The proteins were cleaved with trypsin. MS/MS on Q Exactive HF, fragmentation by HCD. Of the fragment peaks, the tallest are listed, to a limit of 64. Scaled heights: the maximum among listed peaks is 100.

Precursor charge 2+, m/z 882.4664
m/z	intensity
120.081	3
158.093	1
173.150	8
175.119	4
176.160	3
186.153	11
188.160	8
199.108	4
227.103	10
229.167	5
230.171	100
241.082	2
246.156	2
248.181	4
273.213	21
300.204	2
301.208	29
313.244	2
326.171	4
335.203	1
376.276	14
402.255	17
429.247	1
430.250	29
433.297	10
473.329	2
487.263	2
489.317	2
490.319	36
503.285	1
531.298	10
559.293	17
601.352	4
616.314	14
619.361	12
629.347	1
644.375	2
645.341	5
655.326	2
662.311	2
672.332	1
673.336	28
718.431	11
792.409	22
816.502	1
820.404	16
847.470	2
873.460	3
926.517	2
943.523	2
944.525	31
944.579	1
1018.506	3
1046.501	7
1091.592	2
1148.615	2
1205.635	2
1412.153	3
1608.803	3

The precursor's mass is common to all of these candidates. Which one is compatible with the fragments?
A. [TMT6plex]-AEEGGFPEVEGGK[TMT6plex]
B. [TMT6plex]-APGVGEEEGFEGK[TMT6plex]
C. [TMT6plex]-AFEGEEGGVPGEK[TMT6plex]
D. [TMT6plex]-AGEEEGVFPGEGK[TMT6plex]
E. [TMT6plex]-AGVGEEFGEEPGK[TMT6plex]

Candidate A, [TMT6plex]-AEEGGFPEVEGGK[TMT6plex].

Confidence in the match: 99%
Peak assignments:
376.276  y1
433.297  y2
490.319  y3
619.361  y4
718.431  y5
847.470  y6
944.525  y7
1091.592  y8
1148.615  y9
1205.635  y10
301.208  b1
430.250  b2
559.293  b3
616.314  b4
673.336  b5
820.404  b6
1046.501  b8
601.352  y4-18
926.517  y7-18
655.326  b5-18
273.213  a1
402.255  a2
531.298  a3
645.341  a5
792.409  a6
1018.506  a8
873.460  prec-18^2
199.108  int PE-28
227.103  int PE
326.171  int PEV
120.081  immonium F
230.171  whole tag